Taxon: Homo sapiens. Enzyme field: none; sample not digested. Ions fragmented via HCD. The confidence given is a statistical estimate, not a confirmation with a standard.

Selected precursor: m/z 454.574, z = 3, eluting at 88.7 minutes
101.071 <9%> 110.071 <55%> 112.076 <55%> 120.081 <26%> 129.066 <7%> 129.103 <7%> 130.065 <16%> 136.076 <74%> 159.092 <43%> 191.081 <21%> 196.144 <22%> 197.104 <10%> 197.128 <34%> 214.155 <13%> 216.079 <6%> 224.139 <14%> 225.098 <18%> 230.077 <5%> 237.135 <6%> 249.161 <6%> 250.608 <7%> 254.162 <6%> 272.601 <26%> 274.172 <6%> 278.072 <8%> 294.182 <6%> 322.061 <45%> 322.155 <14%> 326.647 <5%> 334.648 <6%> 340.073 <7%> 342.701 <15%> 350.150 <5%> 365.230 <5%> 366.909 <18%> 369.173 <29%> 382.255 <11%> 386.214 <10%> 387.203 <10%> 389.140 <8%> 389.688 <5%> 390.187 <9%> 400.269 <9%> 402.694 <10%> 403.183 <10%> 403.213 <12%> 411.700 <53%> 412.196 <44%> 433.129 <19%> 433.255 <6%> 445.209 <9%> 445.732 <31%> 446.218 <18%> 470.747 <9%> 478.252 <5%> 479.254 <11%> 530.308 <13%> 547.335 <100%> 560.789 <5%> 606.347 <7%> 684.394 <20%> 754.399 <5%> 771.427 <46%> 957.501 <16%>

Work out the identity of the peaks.
294.182 is y(2) +KF, 547.335 is y(4) +PR, 274.172 is y(4)^2, 684.394 is y(5) +H, 342.701 is y(5)^2, 771.427 is y(6) +S, 386.214 is y(6)^2, 957.501 is y(7) +W, 479.254 is y(7)^2, 560.789 is y(8)^2 +Y, 433.255 is y(3)-17, 530.308 is y(4)-17, 754.399 is y(6)-17, 470.747 is y(7)-17^2, 224.139 is b(2)-18, 387.203 is b(3)-18, 101.071 is a(1), 214.155 is a(2), 197.104 is internal-SH-28, 225.098 is internal-SH, 254.162 is internal-PR, 322.155 is internal-YW-28, 350.150 is internal-YW, 382.255 is internal-PRK, 478.252 is internal-SHPR, 110.071 is imm(H), 120.081 is imm(F), 136.076 is imm(Y), 159.092 is imm(W)

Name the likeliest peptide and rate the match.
{"QLYWSHPRKF": "99%"}

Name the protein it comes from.
Small ribosomal subunit protein uS14 (RPS29, P62273), residues 5 to 14.

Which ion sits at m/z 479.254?
At m/z 479.254: y(7)^2, corresponding to the last 7 residues (WSHPRKF), charge 2+.

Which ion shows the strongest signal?
The peak at m/z 547.335 is the ion y(4), which here means the last 4 residues (PRKF), charge 1+.

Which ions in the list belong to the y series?
y2, y4, y5, y6, y7 and y8.